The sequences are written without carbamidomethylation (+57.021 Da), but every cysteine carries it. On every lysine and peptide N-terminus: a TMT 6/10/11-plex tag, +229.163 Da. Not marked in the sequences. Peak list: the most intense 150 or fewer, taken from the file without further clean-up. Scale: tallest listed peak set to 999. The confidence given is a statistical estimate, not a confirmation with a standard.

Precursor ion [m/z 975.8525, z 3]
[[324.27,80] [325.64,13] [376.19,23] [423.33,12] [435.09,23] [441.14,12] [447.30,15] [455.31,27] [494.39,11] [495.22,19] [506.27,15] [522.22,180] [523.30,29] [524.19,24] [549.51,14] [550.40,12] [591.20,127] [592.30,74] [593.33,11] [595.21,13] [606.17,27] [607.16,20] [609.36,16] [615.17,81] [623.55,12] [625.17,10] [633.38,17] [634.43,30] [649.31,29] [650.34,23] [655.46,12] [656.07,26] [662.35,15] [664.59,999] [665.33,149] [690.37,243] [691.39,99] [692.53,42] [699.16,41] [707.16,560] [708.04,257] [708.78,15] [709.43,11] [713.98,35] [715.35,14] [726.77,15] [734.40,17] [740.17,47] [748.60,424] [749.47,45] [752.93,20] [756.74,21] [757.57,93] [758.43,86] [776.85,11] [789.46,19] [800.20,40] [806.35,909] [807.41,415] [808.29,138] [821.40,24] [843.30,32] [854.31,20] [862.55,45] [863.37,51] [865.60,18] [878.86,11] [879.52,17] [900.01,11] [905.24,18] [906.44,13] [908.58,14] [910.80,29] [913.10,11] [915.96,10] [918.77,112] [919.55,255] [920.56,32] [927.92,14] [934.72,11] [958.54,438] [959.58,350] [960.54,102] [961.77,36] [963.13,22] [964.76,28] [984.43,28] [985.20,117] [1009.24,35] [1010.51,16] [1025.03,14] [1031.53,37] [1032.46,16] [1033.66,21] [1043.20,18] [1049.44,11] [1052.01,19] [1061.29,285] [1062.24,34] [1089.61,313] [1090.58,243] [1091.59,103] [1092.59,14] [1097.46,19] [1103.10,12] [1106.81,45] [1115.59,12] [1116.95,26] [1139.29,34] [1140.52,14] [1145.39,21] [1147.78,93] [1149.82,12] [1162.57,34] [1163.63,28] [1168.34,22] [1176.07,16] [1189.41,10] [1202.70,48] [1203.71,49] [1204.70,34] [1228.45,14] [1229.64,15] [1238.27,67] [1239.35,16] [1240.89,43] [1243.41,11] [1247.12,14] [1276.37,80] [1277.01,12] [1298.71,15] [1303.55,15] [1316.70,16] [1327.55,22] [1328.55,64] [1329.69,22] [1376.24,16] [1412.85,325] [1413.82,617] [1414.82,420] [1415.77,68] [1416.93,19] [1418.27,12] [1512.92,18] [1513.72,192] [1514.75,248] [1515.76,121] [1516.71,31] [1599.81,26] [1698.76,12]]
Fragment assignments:
  649.31 y5
  958.54 y8
  1089.61 y9
  1202.70 y10
  1412.85 y12
  707.16 y12++
  800.20 y14++
  1240.89 y22++
  1327.55 b10
  664.59 b10++
  1513.72 b12
  757.57 b12++
  862.55 b14++
  918.77 b15++
  1139.29 b19++
  748.60 b12-H2O++ or y6
  806.35 b5 or b13++
  1090.58 y9 iso1
Peptide matches:
  ESTCVPPNNVSVPLLMPLVTLMER [confident, 99%]
PTMs: only the fixed ones | Formula: C125[13C]4H218N31[15N]O38S3 | Calculated mass: 2924.5376 Da | Mass error: -0.7 ppm | Explained intensity: 41% | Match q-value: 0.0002 | Measured neutral mass: 2924.536 Da | Order taken from the database: E1-S2, T3-V10, S11-V12, P13-L14, P17-V19, T20-R24

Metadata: The sample originates from Homo sapiens. The sample: fraction: 2. The protein sample was treated with trypsin for digestion. Mass spectrometer Orbitrap Fusion Lumos, fragmentation CID. MS2 resolution: low (0.5 m/z tolerance).